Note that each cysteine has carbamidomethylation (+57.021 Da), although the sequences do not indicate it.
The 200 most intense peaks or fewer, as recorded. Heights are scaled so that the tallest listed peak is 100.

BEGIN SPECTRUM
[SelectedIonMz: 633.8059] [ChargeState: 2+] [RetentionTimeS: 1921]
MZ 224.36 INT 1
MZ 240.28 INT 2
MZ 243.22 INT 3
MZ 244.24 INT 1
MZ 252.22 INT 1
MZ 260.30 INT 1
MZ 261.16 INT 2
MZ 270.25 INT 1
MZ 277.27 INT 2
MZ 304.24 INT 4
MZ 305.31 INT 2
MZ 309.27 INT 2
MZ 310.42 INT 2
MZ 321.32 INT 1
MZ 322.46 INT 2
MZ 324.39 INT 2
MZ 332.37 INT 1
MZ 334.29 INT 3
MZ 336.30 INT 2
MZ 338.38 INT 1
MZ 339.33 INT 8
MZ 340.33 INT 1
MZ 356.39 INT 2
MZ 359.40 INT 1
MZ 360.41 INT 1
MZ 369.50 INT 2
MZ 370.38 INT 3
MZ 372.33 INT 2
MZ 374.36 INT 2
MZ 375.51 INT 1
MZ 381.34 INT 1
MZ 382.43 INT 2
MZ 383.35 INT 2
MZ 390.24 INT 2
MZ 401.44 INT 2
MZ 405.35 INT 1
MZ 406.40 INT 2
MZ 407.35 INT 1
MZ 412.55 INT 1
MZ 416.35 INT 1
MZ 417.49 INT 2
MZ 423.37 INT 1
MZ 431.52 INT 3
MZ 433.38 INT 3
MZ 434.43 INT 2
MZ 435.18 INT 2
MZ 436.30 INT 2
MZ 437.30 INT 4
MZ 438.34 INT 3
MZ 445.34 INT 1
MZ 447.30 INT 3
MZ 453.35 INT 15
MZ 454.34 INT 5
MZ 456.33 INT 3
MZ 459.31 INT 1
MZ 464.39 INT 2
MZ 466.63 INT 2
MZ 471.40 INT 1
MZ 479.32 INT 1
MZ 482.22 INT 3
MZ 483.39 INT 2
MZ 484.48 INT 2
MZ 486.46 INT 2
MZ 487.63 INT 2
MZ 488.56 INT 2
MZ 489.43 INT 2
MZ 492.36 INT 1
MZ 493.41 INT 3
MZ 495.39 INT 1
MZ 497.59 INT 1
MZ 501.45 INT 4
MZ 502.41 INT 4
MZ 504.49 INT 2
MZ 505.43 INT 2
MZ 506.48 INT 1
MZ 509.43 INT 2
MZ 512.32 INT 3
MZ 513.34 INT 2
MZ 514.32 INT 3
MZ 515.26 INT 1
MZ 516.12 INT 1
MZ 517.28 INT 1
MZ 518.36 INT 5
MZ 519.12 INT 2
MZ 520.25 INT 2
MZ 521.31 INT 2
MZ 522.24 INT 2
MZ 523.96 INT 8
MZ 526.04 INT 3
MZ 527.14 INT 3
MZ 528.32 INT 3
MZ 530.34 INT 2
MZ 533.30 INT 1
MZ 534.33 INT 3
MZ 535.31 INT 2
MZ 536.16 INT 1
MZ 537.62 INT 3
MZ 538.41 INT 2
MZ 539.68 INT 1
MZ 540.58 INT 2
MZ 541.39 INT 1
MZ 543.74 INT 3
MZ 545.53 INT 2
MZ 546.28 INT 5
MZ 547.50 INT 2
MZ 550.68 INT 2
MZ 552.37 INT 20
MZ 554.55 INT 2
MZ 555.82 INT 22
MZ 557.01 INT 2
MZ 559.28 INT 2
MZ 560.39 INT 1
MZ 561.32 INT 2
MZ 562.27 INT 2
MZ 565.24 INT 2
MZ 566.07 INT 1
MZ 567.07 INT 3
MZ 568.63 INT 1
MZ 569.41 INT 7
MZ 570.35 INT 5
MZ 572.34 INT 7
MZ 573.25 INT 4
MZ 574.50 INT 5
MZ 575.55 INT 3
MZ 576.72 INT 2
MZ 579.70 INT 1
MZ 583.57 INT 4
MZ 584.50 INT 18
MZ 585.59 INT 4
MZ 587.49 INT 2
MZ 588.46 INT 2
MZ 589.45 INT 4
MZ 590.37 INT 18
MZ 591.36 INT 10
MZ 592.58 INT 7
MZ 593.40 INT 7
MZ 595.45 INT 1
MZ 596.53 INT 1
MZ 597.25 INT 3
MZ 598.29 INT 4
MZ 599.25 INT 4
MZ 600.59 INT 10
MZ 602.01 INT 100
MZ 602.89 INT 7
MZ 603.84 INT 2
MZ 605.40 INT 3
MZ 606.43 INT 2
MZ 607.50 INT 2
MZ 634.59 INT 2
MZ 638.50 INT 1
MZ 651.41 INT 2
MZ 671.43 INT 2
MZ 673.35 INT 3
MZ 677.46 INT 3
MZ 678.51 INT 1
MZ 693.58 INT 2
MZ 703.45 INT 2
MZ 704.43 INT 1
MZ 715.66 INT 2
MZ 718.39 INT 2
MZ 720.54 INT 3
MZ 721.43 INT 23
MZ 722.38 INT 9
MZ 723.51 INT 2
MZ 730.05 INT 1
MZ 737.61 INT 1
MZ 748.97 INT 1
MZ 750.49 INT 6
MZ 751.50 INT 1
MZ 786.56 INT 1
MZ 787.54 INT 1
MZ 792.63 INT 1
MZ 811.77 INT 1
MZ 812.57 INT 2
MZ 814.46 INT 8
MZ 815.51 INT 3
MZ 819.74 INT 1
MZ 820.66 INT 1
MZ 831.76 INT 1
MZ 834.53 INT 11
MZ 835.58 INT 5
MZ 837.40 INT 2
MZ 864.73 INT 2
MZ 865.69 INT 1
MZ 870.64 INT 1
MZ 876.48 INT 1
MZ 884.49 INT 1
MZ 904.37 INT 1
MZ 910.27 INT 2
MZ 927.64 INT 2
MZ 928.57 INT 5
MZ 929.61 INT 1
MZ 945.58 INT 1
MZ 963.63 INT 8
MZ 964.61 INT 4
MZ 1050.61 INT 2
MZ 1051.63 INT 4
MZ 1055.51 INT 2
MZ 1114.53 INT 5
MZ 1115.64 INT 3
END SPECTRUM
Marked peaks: y2 339.33, y3 453.35, y4 590.37, y5 721.43, y6 834.53, y7 963.63, y8^2+ 555.82, y9^2+ 584.50, b3 304.24, b5 546.28, b6 677.46, b7 814.46, b8 928.57, b9 1114.53, y3-NH3 436.30, y4-H2O 572.34, y3 13C 454.34, b6 13C 678.51, y5 13C 722.38, b7 13C 815.51, y6 13C 835.58, b8 13C 929.61, y7 13C 964.61, b9 13C 1115.64
Best match: VGM(ox)ELMHNWK(+6)
Confidence in the match: secure
Modified residues: oxidation on M3 and a heavy SILAC label on K10; Share of listed intensity explained: 27%; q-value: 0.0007; From protein: Pleckstrin homology domain protein OPY1 (OPY1, P38271); Location: 133-142; Protein's organism: Saccharomyces cerevisiae; Precursor neutral mass: 1265.597 Da

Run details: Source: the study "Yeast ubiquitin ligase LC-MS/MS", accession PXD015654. Species: Saccharomyces cerevisiae. SILAC light/heavy Lys/Arg cultures mixed 1:1, glass-bead lysis under denaturing conditions, Ni-NTA enrichment of ubiquitin conjugates, 10% SDS-PAGE gel slices, in-gel trypsin digestion; LC-MS/MS on LTQ Orbitrap Velos. Experimental condition: material: cells; medium: synthetic complete medium (SILAC light/heavy); time: early logarithmic phase. The protease here was trypsin. The fragmentation method was CID, and the measurements were made on LTQ Orbitrap Velos. Fragment tolerance: 0.5 m/z.